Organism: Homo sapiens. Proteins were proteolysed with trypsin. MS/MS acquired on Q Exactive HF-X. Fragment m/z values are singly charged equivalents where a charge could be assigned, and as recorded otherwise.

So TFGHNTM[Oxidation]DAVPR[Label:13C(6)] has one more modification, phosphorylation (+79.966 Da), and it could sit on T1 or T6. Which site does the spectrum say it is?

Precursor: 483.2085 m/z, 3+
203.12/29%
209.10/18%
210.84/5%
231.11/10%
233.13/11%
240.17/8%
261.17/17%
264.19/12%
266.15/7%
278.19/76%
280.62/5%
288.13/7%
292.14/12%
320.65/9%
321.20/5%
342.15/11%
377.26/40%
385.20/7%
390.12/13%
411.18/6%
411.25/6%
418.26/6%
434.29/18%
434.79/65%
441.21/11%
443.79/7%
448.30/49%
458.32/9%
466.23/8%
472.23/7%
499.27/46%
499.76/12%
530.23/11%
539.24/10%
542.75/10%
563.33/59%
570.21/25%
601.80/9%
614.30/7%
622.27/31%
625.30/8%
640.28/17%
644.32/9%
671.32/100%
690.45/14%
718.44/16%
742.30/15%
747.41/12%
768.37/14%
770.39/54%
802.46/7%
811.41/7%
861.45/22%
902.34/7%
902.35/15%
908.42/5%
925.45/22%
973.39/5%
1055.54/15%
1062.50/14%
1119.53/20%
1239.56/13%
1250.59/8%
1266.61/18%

Localized to T1: T[Phospho]FGHNTM[Oxidation]DAVPR[Label:13C(6)]. Localization to T1 is in line with y8 at 925.45, y10 at 1119.53 and y11 at 1266.61; localization to T6 is not.

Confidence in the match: 0.99
Peaks accounted for: 278.19 [y2]; 377.26 [y3]; 448.30 [y4]; 563.33 [y5]; 811.41 [y7]; 925.45 [y8]; 1062.50 [y9]; 1119.53 [y10]; 1266.61 [y11]; 261.17 [y2-NH3]; 747.41 [y7-CH4SO]; 861.45 [y8-CH4SO]; 908.42 [y8-NH3]; 1055.54 [y10-CH4SO]; 231.11 [b2-H3PO4]; 288.13 [b3-H3PO4]; 539.24 [b5-H3PO4]; 640.28 [b6-H3PO4]; 320.65 [b6-H3PO4^2]; 902.35 [b8-H3PO4]; 973.39 [b9-H3PO4]; 342.15 [int. FGH]